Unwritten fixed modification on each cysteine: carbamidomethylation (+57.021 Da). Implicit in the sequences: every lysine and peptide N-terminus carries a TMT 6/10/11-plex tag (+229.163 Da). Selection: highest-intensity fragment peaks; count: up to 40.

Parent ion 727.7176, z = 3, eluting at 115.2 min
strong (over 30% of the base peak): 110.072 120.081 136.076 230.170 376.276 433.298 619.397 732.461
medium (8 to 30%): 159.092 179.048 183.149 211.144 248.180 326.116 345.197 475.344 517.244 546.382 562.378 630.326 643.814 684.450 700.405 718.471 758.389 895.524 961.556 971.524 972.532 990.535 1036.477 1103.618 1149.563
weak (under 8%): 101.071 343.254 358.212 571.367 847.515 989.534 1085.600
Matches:
1. N[Deamidated]GN[Deamidated]LQYDLHYWLGK, almost certain, 99%
Modified residues: deamidation on N1 and deamidation on N3
Chemical formula: C96[13C]8H151N21[15N]2O28
Theoretical neutral mass: 2180.1308 Da
Bond coverage: 11 of 13
Protein: Gelsolin (GSN, A0A8I3P0N3)
Taxon: Canis lupus
Observed mass: 2180.131 Da
What each peak is: 101.071 imm Q | 110.072 imm H | 136.076 imm Y | 159.092 imm W | 230.170 cleaved tag | 345.197 b1 | 376.276 y1 | 433.298 y2 | 517.244 b3 | 546.382 y3 | 630.326 b4 | 643.814 b9(2+) | 732.461 y4 | 758.389 b5 | 895.524 y5 | 1036.477 b7 | 1149.563 b8

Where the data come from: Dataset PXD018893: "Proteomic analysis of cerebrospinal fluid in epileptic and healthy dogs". Sample species: Canis lupus familiaris. Recorded for this sample: material: cerebrospinal fluid. Cleaved with trypsin. MS/MS acquired on Q Exactive Plus.